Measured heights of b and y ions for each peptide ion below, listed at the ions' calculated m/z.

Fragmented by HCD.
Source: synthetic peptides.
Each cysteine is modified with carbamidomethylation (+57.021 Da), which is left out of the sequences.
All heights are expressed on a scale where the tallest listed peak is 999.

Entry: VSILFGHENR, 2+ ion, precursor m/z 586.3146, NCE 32
175.119/150 y1
187.108/160 b2
289.162/90 y2
300.192/150 b3
306.646/90 y5²⁺
380.180/210 y6²⁺
413.276/70 b4
418.204/80 y3
436.722/310 y7²⁺
493.264/200 y8²⁺
536.780/240 y9²⁺
555.263/160 y4
612.285/759 y5
759.353/999 y6
872.437/549 y7
985.521/110 y8
1072.553/70 y9

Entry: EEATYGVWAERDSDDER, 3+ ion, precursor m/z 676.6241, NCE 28
175.119/50 y1
259.092/110 b2
304.162/280 y2
330.130/30 b3
419.188/60 y3
431.177/10 b4
446.691/20 y7²⁺
546.731/110 y9²⁺
621.247/40 y5
639.771/300 y10²⁺
689.305/110 y11²⁺
717.816/999 y12²⁺
799.348/639 y13²⁺
849.871/350 y14²⁺
885.390/450 y15²⁺
949.911/10 y16²⁺

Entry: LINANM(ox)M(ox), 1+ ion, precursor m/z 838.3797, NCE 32
166.053/160 y1
227.175/200 b2
313.089/999 y2
341.218/330 b3
412.255/160 b4
427.132/689 y3
498.169/250 y4
526.298/100 b5
612.212/180 y5
673.334/130 b6

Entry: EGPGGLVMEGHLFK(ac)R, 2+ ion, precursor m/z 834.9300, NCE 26
175.119/160 y1
345.224/50 y2
398.167/40 b5
492.293/260 y3
511.251/220 b6
579.808/150 y9²⁺
605.377/190 y4
610.320/200 b7
664.861/110 y11²⁺
741.360/120 b8
741.898/949 y13²⁺
770.409/390 y14²⁺
799.457/539 y6
928.500/490 y7
1059.540/999 y8
1064.483/50 b11
1158.609/729 y9
1177.567/100 b12
1271.693/140 y10
1324.635/40 b13
1328.714/140 y11
1385.736/50 y12

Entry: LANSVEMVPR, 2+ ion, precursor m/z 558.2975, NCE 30
175.119/140 y1
185.128/470 b2
272.172/350 y2
299.171/130 b3
365.699/20 y6²⁺
371.240/140 y3
386.203/80 b4
409.215/20 y7²⁺
502.281/320 y4
614.314/20 b6
631.323/999 y5
730.392/390 y6
745.355/40 b7
817.424/420 y7
931.467/599 y8
1002.504/190 y9

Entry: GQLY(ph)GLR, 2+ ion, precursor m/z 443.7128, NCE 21
175.119/40 y1
186.087/609 b2
288.203/10 y2
299.171/110 b3
345.224/120 y3
351.173/180 y5²⁺
415.202/50 y6²⁺
542.201/40 b4
588.254/519 y4
701.338/999 y5
712.307/10 b6

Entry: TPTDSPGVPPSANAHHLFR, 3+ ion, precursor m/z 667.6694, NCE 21
175.119/20 y1
199.108/80 b2
300.155/20 b3
355.198/30 y5²⁺
415.182/130 b4
435.271/30 y3
502.214/280 b5
572.330/40 y4
575.299/20 y10²⁺
623.826/999 y11²⁺
673.360/30 y12²⁺
701.871/90 y13²⁺
709.389/30 y5
715.339/40 b15²⁺
750.397/809 y14²⁺
755.357/210 b8
793.913/210 y15²⁺
840.410/20 b17²⁺
851.426/130 y16²⁺
901.950/170 y17²⁺
1052.538/20 y9
1149.591/30 y10
1246.644/40 y11

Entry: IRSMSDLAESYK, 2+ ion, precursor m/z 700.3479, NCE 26
147.113/699 y1
270.192/90 b2
310.176/619 y2
397.208/829 y3
502.247/100 b9²⁺
526.251/130 y4
545.763/250 b10²⁺
597.288/80 y5
690.324/999 b6
710.372/769 y6
803.408/220 b7
874.445/509 b8
1003.488/879 b9
1090.520/739 b10
1130.503/350 y10
1253.583/539 b11

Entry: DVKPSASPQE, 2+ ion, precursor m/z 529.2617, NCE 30
148.060/440 y1
215.103/140 b2
276.119/140 y2
373.172/829 y3
391.706/120 b8²⁺
460.204/120 y4
598.320/300 b6
685.352/999 b7
715.326/220 y7
782.404/120 b8
843.421/220 y8
910.463/260 b9

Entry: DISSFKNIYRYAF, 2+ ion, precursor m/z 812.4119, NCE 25
166.086/90 y1
229.118/240 b2
237.123/50 y2
316.150/110 b3
400.187/40 y3
403.182/50 b4
537.790/110 y8²⁺
550.251/70 b5
556.288/180 y4
611.324/140 y9²⁺
612.822/290 b10²⁺
654.840/260 y10²⁺
678.346/30 b6
694.354/220 b11²⁺
698.356/899 y11²⁺
719.351/300 y5
729.872/999 b12²⁺
754.898/579 y12²⁺
792.389/100 b7
832.435/170 y6
905.473/140 b8
946.478/549 y7
1068.536/40 b9
1074.573/260 y8
1221.641/80 y9
1308.674/50 y10
1395.706/60 y11

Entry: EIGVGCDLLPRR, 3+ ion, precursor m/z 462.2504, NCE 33
175.119/140 y1
214.640/20 y3²⁺
243.134/40 b2
327.724/200 y5²⁺
385.238/60 y6²⁺
428.273/80 y3
465.253/50 y7²⁺
493.764/999 y8²⁺
543.298/70 y9²⁺
571.809/789 y10²⁺
628.351/30 y11²⁺
654.441/30 y5
986.520/30 y8